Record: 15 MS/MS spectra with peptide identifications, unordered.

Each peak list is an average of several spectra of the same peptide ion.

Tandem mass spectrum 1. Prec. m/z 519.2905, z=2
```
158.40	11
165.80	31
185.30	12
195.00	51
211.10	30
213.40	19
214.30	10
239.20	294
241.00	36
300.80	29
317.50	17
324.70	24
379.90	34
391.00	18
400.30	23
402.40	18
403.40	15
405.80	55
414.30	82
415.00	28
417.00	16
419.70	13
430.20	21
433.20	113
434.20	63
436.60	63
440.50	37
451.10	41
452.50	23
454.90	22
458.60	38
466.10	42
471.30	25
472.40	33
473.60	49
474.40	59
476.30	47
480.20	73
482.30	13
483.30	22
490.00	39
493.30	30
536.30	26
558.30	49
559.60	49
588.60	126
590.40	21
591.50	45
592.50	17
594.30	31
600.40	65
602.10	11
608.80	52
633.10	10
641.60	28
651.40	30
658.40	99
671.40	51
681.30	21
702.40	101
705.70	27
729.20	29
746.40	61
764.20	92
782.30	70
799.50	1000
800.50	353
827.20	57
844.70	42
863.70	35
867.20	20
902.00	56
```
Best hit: HTPDLLSVR - confident, 98%
Matched peaks: 474.40 [y4], 702.40 [y6], 799.50 [y7], 239.20 [b2], 764.20 [b7], 433.20 [b4-18], 746.40 [b7-18], 211.10 [a2], 800.50 [y7 iso1]

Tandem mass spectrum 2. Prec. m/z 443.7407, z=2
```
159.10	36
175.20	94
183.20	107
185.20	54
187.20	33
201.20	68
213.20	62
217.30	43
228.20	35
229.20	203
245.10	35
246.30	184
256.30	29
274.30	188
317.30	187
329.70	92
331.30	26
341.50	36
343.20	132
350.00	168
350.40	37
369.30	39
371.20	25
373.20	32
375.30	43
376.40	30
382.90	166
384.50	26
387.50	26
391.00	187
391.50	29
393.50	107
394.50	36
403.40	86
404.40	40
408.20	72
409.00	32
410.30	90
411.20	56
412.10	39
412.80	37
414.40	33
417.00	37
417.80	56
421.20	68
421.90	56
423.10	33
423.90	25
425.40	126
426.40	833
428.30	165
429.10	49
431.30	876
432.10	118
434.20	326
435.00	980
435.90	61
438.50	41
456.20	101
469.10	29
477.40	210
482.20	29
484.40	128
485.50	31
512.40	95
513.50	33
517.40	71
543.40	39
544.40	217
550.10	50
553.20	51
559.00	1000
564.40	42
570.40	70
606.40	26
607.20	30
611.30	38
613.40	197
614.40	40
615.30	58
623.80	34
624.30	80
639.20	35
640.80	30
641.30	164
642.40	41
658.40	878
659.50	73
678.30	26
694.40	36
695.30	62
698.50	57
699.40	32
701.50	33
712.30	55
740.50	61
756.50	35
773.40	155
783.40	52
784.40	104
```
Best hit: LDNLNAAR - confident, 99%
Matched peaks: 175.20 [y1], 246.30 [y2], 317.30 [y3], 431.30 [y4], 544.40 [y5], 658.40 [y6], 329.70 [y6(2+)], 773.40 [y7], 229.20 [b2], 343.20 [b3], 456.20 [b4], 570.40 [b5], 641.30 [b6], 228.20 [y2-18], 694.40 [b7-18], 201.20 [a2], 428.30 [a4], 613.40 [a6], 435.00 [prec-18(2+)], 432.10 [y4 iso1], 642.40 [b6 iso1], 659.50 [y6 iso1]

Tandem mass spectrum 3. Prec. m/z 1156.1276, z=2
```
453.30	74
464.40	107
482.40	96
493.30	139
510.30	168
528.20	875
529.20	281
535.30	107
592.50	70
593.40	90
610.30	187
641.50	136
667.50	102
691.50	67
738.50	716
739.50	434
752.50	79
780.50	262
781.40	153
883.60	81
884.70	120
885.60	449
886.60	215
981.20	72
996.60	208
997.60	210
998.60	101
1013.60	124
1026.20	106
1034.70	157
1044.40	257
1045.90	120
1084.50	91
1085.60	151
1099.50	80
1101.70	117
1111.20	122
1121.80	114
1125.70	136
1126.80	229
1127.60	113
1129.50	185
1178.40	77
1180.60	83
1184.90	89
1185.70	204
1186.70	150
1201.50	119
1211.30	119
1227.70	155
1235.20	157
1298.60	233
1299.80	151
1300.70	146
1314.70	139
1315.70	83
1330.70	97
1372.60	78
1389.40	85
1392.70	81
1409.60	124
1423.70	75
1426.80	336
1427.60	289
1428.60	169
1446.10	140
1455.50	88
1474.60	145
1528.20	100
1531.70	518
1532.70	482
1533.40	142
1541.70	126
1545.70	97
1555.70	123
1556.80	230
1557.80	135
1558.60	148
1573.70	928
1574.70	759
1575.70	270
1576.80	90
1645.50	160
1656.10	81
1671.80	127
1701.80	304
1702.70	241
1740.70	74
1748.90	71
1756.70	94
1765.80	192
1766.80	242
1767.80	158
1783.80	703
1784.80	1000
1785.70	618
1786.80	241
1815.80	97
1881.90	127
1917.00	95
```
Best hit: KPGLTLGIGC[Carbamidomethyl]ETAQFPLPQVGK - confident, 99%
Matched peaks: 528.20 [y5], 641.50 [y6], 738.50 [y7], 885.60 [y8], 1013.60 [y9], 1084.50 [y10], 1185.70 [y11], 1314.70 [y12], 1474.60 [y13], 1531.70 [y14], 1701.80 [y16], 610.30 [b6], 667.50 [b7], 780.50 [b8], 997.60 [b10], 1227.70 [b12], 1298.60 [b13], 1426.80 [b14], 1573.70 [b15], 1783.80 [b17], 510.30 [y5-18], 592.50 [b6-18], 1409.60 [b14-17], 1555.70 [b15-18], 1556.80 [b15-17], 1765.80 [b17-18], 1766.80 [b17-17], 752.50 [a8], 593.40 [b6-17 or y11(2+)], 529.20 [y5 iso1], 739.50 [y7 iso1], 781.40 [b8 iso1], 886.60 [y8 iso1], 998.60 [b10 iso1], 1186.70 [y11 iso1], 1315.70 [y12 iso1], 1532.70 [y14 iso1], 1557.80 [b15-17 iso1], 1574.70 [b15 iso1], 1702.70 [y16 iso1], 1767.80 [b17-17 iso1]

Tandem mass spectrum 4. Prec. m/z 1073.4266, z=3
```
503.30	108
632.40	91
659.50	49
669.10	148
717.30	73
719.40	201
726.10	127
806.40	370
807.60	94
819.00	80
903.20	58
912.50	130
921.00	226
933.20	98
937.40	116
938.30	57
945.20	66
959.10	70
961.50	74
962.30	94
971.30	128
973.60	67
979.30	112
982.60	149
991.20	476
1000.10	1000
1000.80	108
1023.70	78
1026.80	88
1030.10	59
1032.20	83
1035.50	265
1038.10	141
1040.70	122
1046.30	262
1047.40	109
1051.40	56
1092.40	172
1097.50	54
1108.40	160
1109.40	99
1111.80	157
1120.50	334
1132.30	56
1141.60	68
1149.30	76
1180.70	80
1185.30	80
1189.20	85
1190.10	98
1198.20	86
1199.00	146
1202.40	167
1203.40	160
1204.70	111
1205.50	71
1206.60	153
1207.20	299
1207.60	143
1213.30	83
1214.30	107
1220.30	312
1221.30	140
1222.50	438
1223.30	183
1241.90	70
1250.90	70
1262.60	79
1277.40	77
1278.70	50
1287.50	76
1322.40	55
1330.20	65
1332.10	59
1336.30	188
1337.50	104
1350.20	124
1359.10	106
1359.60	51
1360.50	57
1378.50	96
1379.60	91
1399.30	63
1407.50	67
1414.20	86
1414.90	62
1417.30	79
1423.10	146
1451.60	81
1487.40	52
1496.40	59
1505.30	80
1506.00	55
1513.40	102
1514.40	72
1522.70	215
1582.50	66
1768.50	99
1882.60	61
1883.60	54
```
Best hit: NASNDGSEGM[Oxidation]LGAGTGM[Oxidation]DANGGNGNMSSEEQAR - confident, 99%
Matched peaks: 503.30 [y4], 632.40 [y5], 719.40 [y6], 806.40 [y7], 937.40 [y8], 1051.40 [y9], 1108.40 [y10], 1222.50 [y11], 1336.30 [y13], 819.00 [y16(2+)], 921.00 [y18(2+)], 971.30 [y19(2+)], 1000.10 [y20(2+)], 1035.50 [y21(2+)], 1120.50 [y23(2+)], 979.30 [b10], 1092.40 [b11], 1149.30 [b12], 1220.30 [b13], 1277.40 [b14], 1378.50 [b15], 1582.50 [b17], 1768.50 [b19], 1882.60 [b20], 1141.60 [b25(2+)], 1207.20 [b26(2+)], 1423.10 [b30(2+)], 1522.70 [b32(2+)], 1202.40 [b13-18], 1360.50 [b15-18], 1198.20 [b26-18(2+)], 1414.20 [b30-18(2+)], 962.30 [b10-17 or y19-18(2+)], 807.60 [y7 iso1], 938.30 [y8 iso1], 1109.40 [y10 iso1], 1203.40 [b13-18 iso1], 1221.30 [b13 iso1], 1223.30 [y11 iso1], 1337.50 [y13 iso1], 1379.60 [b15 iso1], 1883.60 [b20 iso1]

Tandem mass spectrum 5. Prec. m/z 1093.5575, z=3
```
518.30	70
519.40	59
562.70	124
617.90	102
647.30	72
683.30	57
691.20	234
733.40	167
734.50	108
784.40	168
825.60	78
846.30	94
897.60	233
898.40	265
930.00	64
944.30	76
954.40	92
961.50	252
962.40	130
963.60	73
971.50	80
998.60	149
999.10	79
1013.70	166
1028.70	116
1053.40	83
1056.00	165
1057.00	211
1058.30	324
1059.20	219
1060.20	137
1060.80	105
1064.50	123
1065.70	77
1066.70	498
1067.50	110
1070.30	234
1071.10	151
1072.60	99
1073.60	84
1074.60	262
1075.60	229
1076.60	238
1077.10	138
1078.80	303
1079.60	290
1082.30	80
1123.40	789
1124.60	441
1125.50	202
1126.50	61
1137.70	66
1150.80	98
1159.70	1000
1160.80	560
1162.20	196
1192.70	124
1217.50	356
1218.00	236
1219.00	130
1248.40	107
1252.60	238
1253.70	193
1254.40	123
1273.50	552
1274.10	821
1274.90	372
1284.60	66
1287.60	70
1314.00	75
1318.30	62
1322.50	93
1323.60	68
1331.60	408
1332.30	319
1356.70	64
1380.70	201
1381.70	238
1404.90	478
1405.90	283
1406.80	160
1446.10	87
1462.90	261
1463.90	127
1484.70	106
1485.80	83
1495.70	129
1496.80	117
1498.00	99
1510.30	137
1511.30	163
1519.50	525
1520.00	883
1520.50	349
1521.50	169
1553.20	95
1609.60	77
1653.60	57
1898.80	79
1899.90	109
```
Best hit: LKNDFDLDLPIAEWLDKEPELHEETLR - confident, 99%
Matched peaks: 518.30 [y4], 647.30 [y5], 784.40 [y6], 897.60 [y7], 1123.40 [y9], 1252.60 [y10], 1380.70 [y11], 1495.70 [y12], 898.40 [y14(2+)], 1159.70 [y19(2+)], 1217.50 [y20(2+)], 1274.10 [y21(2+)], 1331.60 [y22(2+)], 1404.90 [y23(2+)], 1519.50 [y25(2+)], 1056.00 [y26(3+)], 733.40 [b6], 846.30 [b7], 961.50 [b8], 1074.60 [b9], 1284.60 [b11], 1484.70 [b13], 1898.80 [b16], 1078.80 [b18(2+)], 1248.40 [b21(2+)], 1446.10 [b24(2+)], 1553.20 [b26(2+)], 1150.80 [y19-18(2+)], 962.40 [b8 iso1], 1124.60 [y9 iso1], 1253.70 [y10 iso1], 1485.80 [b13 iso1], 1496.80 [y12 iso1], 1899.90 [b16 iso1]

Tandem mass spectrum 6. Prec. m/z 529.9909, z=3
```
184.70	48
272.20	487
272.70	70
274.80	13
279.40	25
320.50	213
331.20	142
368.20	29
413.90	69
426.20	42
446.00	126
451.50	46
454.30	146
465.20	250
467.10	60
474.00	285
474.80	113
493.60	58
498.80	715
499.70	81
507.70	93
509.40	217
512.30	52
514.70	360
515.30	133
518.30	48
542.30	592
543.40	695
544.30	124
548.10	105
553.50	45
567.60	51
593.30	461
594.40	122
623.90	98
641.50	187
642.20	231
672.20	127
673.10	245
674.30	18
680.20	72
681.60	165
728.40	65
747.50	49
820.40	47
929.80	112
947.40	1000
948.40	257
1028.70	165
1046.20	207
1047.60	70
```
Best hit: LLGPIVPGTVVPNGVR - probable, 90%
Matched peaks: 331.20 [y3], 542.30 [y5], 641.50 [y6], 548.10 [y11(2+)], 681.60 [y14(2+)], 593.30 [b6], 747.50 [b8], 947.40 [b10], 465.20 [b10-18(2+)], 1028.70 [b11-18], 514.70 [b11-18(2+)], 594.40 [b6 iso1], 948.40 [b10 iso1]

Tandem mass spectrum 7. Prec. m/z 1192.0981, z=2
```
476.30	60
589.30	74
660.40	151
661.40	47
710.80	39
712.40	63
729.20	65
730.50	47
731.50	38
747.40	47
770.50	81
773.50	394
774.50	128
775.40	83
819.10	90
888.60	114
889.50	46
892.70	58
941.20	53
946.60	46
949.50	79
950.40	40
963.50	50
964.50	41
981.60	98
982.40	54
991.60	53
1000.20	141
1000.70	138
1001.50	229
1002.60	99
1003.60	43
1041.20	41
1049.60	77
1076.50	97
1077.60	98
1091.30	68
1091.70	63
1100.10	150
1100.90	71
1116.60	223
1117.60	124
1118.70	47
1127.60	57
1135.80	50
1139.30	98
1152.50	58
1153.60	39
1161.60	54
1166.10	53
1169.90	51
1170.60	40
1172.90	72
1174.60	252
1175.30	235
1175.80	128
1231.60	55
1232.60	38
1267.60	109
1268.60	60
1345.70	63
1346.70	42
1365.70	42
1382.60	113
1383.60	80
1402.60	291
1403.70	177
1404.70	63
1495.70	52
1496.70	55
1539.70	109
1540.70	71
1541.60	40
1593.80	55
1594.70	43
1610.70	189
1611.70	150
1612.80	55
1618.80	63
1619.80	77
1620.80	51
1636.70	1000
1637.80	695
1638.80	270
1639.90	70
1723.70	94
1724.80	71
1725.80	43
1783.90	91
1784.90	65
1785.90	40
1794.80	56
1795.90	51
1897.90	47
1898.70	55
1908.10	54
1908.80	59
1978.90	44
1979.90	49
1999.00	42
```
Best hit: IATVTNFPHGNDDIDIALAETR - confident, 99%
Matched peaks: 476.30 [y4], 589.30 [y5], 660.40 [y6], 773.50 [y7], 888.60 [y8], 1001.50 [y9], 1116.60 [y10], 1231.60 [y11], 1345.70 [y12], 1402.60 [y13], 1539.70 [y14], 770.50 [y14(2+)], 1636.70 [y15], 819.10 [y15(2+)], 1783.90 [y16], 1897.90 [y17], 949.50 [y17(2+)], 1999.00 [y18], 1000.20 [y18(2+)], 1049.60 [y19(2+)], 1100.10 [y20(2+)], 747.40 [b7], 981.60 [b9], 1152.50 [b11], 1267.60 [b12], 1382.60 [b13], 1495.70 [b14], 1610.70 [b15], 1723.70 [b16], 1794.80 [b17], 1978.90 [b19], 1618.80 [y15-18], 1619.80 [y15-17], 963.50 [b9-18], 661.40 [y6 iso1], 774.50 [y7 iso1], 889.50 [y8 iso1], 982.40 [b9 iso1], 1002.60 [y9 iso1], 1117.60 [y10 iso1], 1153.60 [b11 iso1], 1232.60 [y11 iso1], 1268.60 [b12 iso1], 1346.70 [y12 iso1], 1383.60 [b13 iso1], 1403.70 [y13 iso1], 1496.70 [b14 iso1], 1540.70 [y14 iso1], 1611.70 [b15 iso1], 1620.80 [y15-17 iso1], 1637.80 [y15 iso1], 1724.80 [b16 iso1], 1784.90 [y16 iso1], 1795.90 [b17 iso1], 1979.90 [b19 iso1]

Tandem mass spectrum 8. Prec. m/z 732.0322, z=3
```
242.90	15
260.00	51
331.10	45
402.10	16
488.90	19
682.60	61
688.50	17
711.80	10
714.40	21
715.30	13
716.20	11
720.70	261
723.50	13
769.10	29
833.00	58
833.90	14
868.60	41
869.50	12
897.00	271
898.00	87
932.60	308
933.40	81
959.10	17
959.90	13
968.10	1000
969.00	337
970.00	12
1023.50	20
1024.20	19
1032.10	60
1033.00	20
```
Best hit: MQAAGAQAYLVNTGWNGTGKR - probable, 90%
Matched peaks: 769.10 [y14(2+)], 833.00 [y15(2+)], 868.60 [y16(2+)], 897.00 [y17(2+)], 932.60 [y18(2+)], 968.10 [y19(2+)], 1032.10 [y20(2+)], 260.00 [b2], 331.10 [b3]

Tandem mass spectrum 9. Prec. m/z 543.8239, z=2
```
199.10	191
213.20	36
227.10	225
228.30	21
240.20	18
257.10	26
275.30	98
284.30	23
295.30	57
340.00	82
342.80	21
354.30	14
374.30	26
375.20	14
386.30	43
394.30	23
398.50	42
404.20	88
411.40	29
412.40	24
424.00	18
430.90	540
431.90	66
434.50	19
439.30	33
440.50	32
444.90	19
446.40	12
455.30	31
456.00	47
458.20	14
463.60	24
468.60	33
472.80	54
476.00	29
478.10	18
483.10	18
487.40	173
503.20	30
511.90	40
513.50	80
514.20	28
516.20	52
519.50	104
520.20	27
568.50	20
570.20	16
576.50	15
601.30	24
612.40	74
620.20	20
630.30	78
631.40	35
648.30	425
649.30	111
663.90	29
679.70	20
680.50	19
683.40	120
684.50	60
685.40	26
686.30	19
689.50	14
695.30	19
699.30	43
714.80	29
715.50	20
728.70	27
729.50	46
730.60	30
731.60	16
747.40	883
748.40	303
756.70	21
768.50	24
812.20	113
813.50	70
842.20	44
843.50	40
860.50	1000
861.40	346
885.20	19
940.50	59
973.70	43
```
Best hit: LLIVEDEKK - confident, 99%
Matched peaks: 275.30 [y2], 404.20 [y3], 648.30 [y5], 747.40 [y6], 860.50 [y7], 430.90 [y7(2+)], 487.40 [y8(2+)], 227.10 [b2], 439.30 [b4], 683.40 [b6], 940.50 [b8], 386.30 [y3-18], 630.30 [y5-18], 843.50 [y7-17], 199.10 [a2], 631.40 [y5-18 iso1], 649.30 [y5 iso1], 684.50 [b6 iso1], 748.40 [y6 iso1], 861.40 [y7 iso1]

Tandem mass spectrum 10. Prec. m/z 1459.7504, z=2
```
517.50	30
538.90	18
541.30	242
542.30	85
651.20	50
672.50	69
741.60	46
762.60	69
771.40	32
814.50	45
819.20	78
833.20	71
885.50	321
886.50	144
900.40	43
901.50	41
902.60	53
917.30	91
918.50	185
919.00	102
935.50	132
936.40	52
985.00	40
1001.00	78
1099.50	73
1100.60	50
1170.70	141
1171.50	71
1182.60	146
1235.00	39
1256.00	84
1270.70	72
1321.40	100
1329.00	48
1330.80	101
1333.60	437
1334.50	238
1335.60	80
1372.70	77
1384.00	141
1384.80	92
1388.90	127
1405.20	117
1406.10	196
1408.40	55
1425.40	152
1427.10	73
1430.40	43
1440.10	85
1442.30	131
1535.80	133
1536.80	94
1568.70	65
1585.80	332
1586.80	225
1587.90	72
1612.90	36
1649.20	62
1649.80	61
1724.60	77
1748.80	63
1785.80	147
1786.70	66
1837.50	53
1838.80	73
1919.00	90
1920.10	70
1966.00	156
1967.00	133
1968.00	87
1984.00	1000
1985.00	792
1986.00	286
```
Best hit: NFFEQLGVPTHLSDYGLDGSSIPALLK - probable, 90%
Matched peaks: 541.30 [y5], 741.60 [y7], 885.50 [y9], 1170.70 [y12], 1333.60 [y13], 1535.80 [y15], 1785.80 [y17], 1984.00 [y19], 1256.00 [y24(2+)], 935.50 [b8], 1270.70 [b11], 1585.80 [b14], 1748.80 [b15], 1919.00 [b17], 1966.00 [y19-18], 819.20 [b7-17], 917.30 [b8-18], 918.50 [b8-17], 1568.70 [b14-17], 542.30 [y5 iso1], 886.50 [y9 iso1], 936.40 [b8 iso1], 1171.50 [y12 iso1], 1334.50 [y13 iso1], 1536.80 [y15 iso1], 1586.80 [b14 iso1], 1786.70 [y17 iso1], 1920.10 [b17 iso1], 1967.00 [y19-18 iso1], 1985.00 [y19 iso1]

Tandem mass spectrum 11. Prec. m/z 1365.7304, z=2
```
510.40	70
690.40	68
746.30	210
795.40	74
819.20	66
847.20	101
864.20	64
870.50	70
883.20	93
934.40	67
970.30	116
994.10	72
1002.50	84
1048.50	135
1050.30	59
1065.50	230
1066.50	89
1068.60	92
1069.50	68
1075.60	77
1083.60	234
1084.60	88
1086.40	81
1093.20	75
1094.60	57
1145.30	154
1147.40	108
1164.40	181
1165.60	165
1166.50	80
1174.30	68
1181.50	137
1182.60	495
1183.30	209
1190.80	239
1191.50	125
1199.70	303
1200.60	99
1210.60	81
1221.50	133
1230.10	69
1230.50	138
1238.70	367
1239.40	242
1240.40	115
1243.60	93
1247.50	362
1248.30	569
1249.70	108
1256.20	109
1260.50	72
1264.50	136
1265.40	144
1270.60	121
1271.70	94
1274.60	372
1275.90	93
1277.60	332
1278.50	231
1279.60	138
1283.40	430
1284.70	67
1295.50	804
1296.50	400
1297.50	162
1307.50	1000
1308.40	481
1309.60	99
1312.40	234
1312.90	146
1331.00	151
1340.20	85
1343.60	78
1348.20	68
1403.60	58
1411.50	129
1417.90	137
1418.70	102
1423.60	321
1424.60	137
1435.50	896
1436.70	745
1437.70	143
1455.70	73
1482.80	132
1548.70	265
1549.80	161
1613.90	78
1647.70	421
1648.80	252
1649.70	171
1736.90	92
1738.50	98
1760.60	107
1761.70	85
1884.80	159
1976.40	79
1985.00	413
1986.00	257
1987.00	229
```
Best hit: MAPALLTGNTIVIKPSEFTPNNAIAF - confident, 99%
Matched peaks: 746.30 [y7], 847.20 [y8], 1210.60 [y11], 1307.50 [y12], 1435.50 [y13], 1548.70 [y14], 1647.70 [y15], 1760.60 [y16], 1264.50 [y24(2+)], 970.30 [b10], 1083.60 [b11], 1182.60 [b12], 1295.50 [b13], 1423.60 [b14], 1736.90 [b17], 1985.00 [b19], 1247.50 [b24(2+)], 1283.40 [b25(2+)], 1065.50 [b11-18], 1164.40 [b12-18], 1277.60 [b13-18], 1084.60 [b11 iso1], 1278.50 [b13-18 iso1], 1296.50 [b13 iso1], 1308.40 [y12 iso1], 1424.60 [b14 iso1], 1436.70 [y13 iso1], 1549.80 [y14 iso1], 1648.80 [y15 iso1], 1761.70 [y16 iso1], 1986.00 [b19 iso1]

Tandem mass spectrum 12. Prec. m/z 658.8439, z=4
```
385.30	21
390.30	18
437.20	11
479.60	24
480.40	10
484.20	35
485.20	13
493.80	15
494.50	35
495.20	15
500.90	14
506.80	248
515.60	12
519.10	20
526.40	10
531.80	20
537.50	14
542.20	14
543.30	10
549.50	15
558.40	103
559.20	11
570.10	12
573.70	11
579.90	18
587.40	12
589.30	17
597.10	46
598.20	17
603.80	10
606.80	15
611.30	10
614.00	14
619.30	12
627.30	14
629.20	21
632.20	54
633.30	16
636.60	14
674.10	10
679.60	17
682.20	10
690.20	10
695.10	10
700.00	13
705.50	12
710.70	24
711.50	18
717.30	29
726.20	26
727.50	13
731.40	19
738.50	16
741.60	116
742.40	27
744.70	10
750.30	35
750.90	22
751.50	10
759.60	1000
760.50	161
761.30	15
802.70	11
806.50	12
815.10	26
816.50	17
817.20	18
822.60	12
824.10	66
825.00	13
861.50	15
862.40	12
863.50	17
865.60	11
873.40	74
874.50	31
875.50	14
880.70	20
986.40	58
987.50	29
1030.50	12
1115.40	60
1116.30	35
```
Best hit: LAAEVLEM[Oxidation]IEPYVKPGVSTGELDR - confident, 99%
Matched peaks: 629.20 [y12(2+)], 710.70 [y13(2+)], 759.60 [y14(2+)], 506.80 [y14(3+)], 824.10 [y15(2+)], 484.20 [b5], 597.10 [b6], 726.20 [b7], 873.40 [b8], 986.40 [b9], 558.40 [b10(2+)], 485.20 [b5 iso1], 598.20 [b6 iso1], 874.50 [b8 iso1], 987.50 [b9 iso1]

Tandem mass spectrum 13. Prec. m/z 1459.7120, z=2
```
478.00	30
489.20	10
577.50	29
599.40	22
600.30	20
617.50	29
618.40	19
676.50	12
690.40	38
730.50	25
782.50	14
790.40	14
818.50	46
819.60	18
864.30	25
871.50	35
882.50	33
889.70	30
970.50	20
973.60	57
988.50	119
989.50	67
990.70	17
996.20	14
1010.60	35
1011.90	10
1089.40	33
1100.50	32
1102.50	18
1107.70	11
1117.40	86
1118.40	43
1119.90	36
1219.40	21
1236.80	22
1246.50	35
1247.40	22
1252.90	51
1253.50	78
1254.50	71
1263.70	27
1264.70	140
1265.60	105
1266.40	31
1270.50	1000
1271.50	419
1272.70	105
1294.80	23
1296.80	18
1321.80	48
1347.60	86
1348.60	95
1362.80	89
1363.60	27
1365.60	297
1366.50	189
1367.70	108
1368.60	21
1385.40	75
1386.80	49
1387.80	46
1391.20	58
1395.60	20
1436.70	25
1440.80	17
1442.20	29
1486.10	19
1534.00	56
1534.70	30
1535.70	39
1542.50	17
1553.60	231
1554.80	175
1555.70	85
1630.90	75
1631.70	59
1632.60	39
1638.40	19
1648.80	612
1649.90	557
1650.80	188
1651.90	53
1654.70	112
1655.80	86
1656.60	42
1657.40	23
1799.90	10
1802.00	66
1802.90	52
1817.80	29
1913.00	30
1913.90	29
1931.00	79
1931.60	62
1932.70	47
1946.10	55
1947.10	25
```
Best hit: HGGPEVLQAVEFTPADPAENEIQVENK - confident, 99%
Matched peaks: 489.20 [y4], 730.50 [y6], 1102.50 [y9], 1270.50 [y11], 1385.40 [y12], 1553.60 [y14], 1654.70 [y15], 1931.00 [y17], 1362.80 [y25(2+)], 1391.20 [y26(2+)], 478.00 [b5], 690.40 [b7], 818.50 [b8], 988.50 [b10], 1117.40 [b11], 1264.70 [b12], 1365.60 [b13], 1648.80 [b16], 1253.50 [y11-17], 1535.70 [y14-18], 871.50 [b9-18], 1100.50 [b11-17], 1246.50 [b12-18], 1347.60 [b13-18], 1348.60 [b13-17], 1089.40 [a11], 819.60 [b8 iso1], 989.50 [b10 iso1], 1118.40 [b11 iso1], 1254.50 [y11-17 iso1], 1265.60 [b12 iso1], 1271.50 [y11 iso1], 1366.50 [b13 iso1], 1649.90 [b16 iso1], 1655.80 [y15 iso1]

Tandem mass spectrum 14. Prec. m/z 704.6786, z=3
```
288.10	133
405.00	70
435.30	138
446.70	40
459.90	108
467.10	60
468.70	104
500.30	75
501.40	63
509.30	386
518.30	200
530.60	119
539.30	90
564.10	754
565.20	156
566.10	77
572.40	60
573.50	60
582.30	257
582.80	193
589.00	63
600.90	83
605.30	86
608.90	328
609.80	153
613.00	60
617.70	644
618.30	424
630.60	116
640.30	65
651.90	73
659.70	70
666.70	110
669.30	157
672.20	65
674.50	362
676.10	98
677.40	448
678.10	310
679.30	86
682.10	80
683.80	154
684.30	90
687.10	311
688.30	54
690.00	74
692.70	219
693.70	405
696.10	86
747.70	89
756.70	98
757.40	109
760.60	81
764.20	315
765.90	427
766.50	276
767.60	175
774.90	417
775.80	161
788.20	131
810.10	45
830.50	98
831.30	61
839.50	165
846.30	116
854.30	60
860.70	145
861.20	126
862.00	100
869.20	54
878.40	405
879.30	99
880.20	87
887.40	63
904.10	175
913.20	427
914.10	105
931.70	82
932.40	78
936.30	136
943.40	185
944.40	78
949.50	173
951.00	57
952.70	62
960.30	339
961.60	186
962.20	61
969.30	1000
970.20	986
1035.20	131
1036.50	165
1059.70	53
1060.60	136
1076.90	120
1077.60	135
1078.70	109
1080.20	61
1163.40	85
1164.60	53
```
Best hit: M[Oxidation]TRPGEFTVQANSIEM[Oxidation]IR - confident, 99%
Matched peaks: 288.10 [y2], 435.30 [y3], 564.10 [y4], 677.40 [y5], 764.20 [y6], 878.40 [y7], 949.50 [y8], 1077.60 [y9], 539.30 [y9(2+)], 589.00 [y10(2+)], 854.30 [y15(2+)], 405.00 [b3], 936.30 [b8], 468.70 [b8(2+)], 518.30 [b9(2+)], 1163.40 [b10], 582.30 [b10(2+)], 617.70 [b11(2+)], 674.50 [b12(2+)], 774.90 [b14(2+)], 839.50 [b15(2+)], 913.20 [b16(2+)], 969.30 [b17(2+)], 509.30 [b9-18(2+)], 608.90 [b11-18(2+)], 765.90 [b14-18(2+)], 830.50 [b15-18(2+)], 565.20 [y4 iso1], 879.30 [y7 iso1], 1078.70 [y9 iso1], 1164.60 [b10 iso1]

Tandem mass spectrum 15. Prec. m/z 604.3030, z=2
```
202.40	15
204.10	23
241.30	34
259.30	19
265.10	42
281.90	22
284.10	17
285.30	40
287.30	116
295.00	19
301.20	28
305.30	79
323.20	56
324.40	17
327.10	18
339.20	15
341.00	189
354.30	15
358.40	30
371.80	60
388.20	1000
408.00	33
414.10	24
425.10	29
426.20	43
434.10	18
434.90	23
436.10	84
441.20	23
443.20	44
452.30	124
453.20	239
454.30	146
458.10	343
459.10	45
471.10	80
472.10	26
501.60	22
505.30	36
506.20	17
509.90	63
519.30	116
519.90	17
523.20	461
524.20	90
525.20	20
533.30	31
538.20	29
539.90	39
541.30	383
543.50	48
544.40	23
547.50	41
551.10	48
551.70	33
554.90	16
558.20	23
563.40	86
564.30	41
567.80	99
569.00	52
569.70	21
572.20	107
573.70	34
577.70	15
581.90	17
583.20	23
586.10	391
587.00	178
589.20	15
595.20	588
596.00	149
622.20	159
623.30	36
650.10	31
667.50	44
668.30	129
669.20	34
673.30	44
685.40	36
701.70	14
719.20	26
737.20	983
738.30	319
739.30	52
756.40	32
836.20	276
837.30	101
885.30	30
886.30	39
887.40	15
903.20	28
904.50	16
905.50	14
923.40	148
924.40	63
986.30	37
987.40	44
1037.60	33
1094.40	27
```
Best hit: LGNSVDVAM[Oxidation]TGK - confident, 99%
Matched peaks: 204.10 [y2], 452.30 [y4], 523.20 [y5], 622.20 [y6], 737.20 [y7], 836.20 [y8], 923.40 [y9], 519.30 [y10(2+)], 1094.40 [y11], 471.10 [b5], 586.10 [b6], 685.40 [b7], 756.40 [b8], 903.20 [b9], 719.20 [y7-18], 453.20 [b5-18], 668.30 [b7-17], 885.30 [b9-18], 886.30 [b9-17], 986.30 [b10-18], 987.40 [b10-17], 443.20 [a5], 595.20 [prec-18(2+)], 472.10 [b5 iso1], 524.20 [y5 iso1], 587.00 [b6 iso1], 623.30 [y6 iso1], 669.20 [b7-17 iso1], 738.30 [y7 iso1], 837.30 [y8 iso1], 887.40 [b9-17 iso1], 924.40 [y9 iso1]

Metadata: The biological source of the sample is Escherichia coli. The experiment used CID for fragmentation. Fragment tolerance: 0.5 m/z.